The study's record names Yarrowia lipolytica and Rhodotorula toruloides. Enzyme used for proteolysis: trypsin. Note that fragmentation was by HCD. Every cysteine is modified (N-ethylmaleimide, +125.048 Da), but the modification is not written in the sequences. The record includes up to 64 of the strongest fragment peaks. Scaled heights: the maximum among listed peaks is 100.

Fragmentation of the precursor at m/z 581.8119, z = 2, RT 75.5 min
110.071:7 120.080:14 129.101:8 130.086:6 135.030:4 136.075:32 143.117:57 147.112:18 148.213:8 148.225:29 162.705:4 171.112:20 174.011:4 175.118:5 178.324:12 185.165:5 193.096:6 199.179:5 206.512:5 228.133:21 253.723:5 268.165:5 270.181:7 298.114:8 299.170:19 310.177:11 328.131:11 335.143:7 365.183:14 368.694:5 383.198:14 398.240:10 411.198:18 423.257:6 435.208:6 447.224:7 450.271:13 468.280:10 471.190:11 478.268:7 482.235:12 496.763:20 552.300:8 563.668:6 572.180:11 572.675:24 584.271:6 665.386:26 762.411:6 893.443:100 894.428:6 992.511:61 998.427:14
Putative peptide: GLVCIELYK
Chance of being right: 95%
Could also be: GLVCLELYK [5%]
These differ only by I and L, which have the same mass.
PTMs: only the fixed ones; Formula: C54H87N11O15S; Calculated monoisotopic mass: 1161.6104 Da; Precursor error: -1.0 ppm; Intensity explained: 54%; Cleavages seen: 7 of 8; Precursor neutral mass: 1161.609 Da; Termini: one end was not made by the enzyme
Peaks accounted for under the best match: y1-18 = 129.10 | y1-17 = 130.09 | Y immonium = 136.08 | a2 = 143.12 | y1 = 147.11 | b2 = 171.11 | b3 = 270.18 | y2 = 310.18 | internal VC = 328.13 | y3 = 423.26 | y6^2+ = 447.22 | internal CIE = 471.19 | y7^2+ = 496.76 | y4 = 552.30 | internal CIEL = 584.27 | y5 = 665.39 | y6 = 893.44 | y7 = 992.51